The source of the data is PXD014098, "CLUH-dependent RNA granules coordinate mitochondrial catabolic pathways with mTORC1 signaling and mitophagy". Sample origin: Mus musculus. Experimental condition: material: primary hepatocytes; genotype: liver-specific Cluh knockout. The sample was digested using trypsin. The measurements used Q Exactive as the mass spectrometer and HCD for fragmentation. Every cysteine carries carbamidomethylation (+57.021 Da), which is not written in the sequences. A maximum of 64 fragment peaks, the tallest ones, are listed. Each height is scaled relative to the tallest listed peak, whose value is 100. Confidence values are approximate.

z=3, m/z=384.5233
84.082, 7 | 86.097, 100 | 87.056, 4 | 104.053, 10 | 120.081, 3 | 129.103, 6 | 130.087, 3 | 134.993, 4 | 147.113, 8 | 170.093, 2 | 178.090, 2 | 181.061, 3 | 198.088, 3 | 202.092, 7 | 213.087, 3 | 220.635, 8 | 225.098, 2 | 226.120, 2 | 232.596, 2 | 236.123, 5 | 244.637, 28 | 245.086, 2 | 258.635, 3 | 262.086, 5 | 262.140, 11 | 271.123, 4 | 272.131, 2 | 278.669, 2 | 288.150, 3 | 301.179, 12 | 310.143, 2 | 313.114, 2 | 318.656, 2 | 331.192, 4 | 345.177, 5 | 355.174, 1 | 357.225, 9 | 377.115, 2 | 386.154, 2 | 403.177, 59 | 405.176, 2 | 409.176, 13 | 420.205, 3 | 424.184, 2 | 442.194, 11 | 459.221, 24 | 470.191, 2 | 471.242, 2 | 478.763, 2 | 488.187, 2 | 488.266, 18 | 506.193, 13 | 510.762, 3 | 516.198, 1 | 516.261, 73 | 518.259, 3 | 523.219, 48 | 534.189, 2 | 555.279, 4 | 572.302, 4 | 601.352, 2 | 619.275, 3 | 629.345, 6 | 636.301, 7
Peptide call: MRDILNM[Oxidation]DK
Confidence in the match: 99%
Calculated mass: 1150.5475 Da
Intensity explained: 77%
Protein: Carbamoyl-phosphate synthase [ammonia], mitochondrial (Cps1, Q8C196)
Protein's organism: Mus musculus
Residues whose order the peaks leave open: none
What each peak is:
86.097 immonium L/I
516.261 b4
403.177 b3
523.219 y4
459.221 y4-64
488.266 a4
506.193 y4-17
409.176 y3
262.140 y2
104.053 immonium M
147.113 y1
84.082 immonium K-17
636.301 y5
202.092 b3^2
629.345 b5
129.103 y1-18
262.086 internal NM[Oxidation]
345.177 y3-64
87.056 immonium N
572.302 y5-64
271.123 b2-17
619.275 y5-17
130.087 y1-17
258.635 b4^2
288.150 b2
510.762 y8^2
377.115 internal NM[Oxidation]D
601.352 a5
478.763 y8-64^2
310.143 y5-17^2
318.656 y5^2
386.154 b3-17